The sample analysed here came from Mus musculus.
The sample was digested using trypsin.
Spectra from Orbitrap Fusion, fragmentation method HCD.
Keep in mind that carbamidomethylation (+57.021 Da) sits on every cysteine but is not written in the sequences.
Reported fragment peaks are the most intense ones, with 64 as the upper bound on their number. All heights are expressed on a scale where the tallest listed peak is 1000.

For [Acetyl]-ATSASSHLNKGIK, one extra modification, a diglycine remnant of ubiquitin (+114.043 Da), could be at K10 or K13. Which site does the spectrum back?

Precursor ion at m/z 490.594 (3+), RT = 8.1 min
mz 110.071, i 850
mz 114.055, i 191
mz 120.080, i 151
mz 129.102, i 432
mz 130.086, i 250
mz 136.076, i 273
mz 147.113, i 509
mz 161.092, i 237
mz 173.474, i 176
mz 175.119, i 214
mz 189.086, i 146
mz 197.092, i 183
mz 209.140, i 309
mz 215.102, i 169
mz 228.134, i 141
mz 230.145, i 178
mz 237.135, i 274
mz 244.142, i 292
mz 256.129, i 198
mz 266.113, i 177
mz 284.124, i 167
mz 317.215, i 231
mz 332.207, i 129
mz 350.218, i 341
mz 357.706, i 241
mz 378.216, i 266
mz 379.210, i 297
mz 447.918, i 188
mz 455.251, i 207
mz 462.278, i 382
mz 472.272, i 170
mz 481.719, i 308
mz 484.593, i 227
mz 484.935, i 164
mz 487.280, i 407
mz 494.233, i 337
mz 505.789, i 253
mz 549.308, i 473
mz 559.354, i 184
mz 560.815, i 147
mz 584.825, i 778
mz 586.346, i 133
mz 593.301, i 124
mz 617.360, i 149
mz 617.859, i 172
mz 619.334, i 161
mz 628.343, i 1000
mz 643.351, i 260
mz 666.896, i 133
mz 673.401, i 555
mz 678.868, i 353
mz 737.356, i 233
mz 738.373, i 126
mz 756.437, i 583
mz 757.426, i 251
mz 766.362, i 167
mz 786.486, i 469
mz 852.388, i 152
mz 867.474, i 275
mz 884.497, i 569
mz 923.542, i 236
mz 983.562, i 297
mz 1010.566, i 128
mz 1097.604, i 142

The modified residue is K10: [Acetyl]-ATSASSHLNK[GG]GIK. Localization to K10 is in line with y(1) at 147.113 and y(3) at 317.215; localization to K13 is not.

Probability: 0.99
Interpreted peaks: Imm-H 110.071; b(1) 114.055; y(1)-H2O 129.102; y(1)-NH3 130.086; y(1) 147.113; internal TS-CO 161.092; internal TS 189.086; b(2)-H2O 197.092; b(2) 215.102; internal LN 228.134; b(3)-H2O 284.124; y(3) 317.215; y(7)++ 462.278; precursor-H2O+++ 484.593; y(8)++ 505.789; y(9)++ 549.308; y(4) 559.354; y(10)++ 584.825; y(11)-H2O++ 619.334; y(11)++ 628.343; y(5) 673.401; y(12)++ 678.868; y(6) 786.486; y(7) 923.542; y(8) 1010.566; y(9) 1097.604